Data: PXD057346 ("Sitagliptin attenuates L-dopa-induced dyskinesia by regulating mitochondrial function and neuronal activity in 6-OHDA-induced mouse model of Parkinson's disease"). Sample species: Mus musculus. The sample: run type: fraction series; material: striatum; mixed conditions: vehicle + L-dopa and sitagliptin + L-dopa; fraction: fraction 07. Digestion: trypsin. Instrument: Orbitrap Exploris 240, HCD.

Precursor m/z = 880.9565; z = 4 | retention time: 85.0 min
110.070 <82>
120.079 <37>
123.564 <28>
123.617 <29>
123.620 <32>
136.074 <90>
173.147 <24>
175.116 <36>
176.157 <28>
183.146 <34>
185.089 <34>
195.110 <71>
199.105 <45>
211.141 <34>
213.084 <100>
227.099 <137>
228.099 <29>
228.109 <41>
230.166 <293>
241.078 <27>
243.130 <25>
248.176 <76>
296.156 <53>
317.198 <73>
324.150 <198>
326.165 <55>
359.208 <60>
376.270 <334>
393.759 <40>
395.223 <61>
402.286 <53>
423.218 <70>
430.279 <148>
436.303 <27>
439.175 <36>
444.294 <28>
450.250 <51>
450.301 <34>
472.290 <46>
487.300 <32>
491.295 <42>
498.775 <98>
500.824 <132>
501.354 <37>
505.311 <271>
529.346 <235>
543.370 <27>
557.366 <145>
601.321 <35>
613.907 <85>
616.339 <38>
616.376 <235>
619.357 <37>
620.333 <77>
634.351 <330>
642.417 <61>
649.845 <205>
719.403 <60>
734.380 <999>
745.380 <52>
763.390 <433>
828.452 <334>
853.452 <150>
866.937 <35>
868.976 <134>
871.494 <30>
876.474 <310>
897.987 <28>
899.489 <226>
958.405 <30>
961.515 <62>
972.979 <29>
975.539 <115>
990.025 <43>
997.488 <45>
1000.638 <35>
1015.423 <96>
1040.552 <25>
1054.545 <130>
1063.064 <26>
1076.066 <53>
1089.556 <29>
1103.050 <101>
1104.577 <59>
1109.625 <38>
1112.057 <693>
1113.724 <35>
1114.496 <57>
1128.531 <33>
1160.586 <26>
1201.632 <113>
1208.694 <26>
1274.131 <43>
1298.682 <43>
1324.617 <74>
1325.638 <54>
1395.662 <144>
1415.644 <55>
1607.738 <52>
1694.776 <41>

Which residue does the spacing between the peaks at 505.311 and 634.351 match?
The observed gap, 129.040, agrees with the residue mass of glutamate (E), 129.043.

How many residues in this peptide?
Peptide length = 29 residues.

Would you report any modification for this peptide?
Yes, as follows: a TMT 6/10/11-plex tag on the N-terminus and a TMT 6/10/11-plex tag on K29.

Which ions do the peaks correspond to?
183.146	internal PL-CO
185.089	internal SP
195.110	internal PP
199.105	internal PE-CO
211.141	internal PL
213.084	internal PD
227.099	internal PE
230.166	cleaved tag
243.130	internal LE
317.198	b1
324.150	internal PPE
326.165	internal PEV
376.270	y1
402.286	a2
423.218	internal PPEV
430.279	b2
439.175	internal EDPP
487.300	y2-H2O
501.354	a3
505.311	y2
529.346	b3
601.321	y8(2+)
616.339	y3-H2O
616.376	b4
634.351	y3
649.845	y9(2+)
745.380	y4-H2O
763.390	y4
828.452	b6
868.976	b15(2+)
871.494	a7
876.474	y5
899.489	b7
961.515	b17(2+)
975.539	y6
990.025	b18(2+)
1054.545	b19(2+)
1103.050	b20-H2O(2+)
1104.577	y7
1109.625	b9
1112.057	b20(2+)
1160.586	b21(2+)
1201.632	y8
1208.694	b10
1298.682	y9

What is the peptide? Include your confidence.
[TMT6plex]-SLVSPDAPLVGVRTDGQGEDPPEVLEEEK[TMT6plex]
Conf.: 99%
Likely co-fragmented peptide: [TMT6plex]-K[TMT6plex]AQLTLLGTEMDYVEDK[TMT6plex] [z=3] - y2 491.295, y3 620.333, y4 719.403, y6 997.488, b5 1000.638, b6 1113.724, y7 1128.531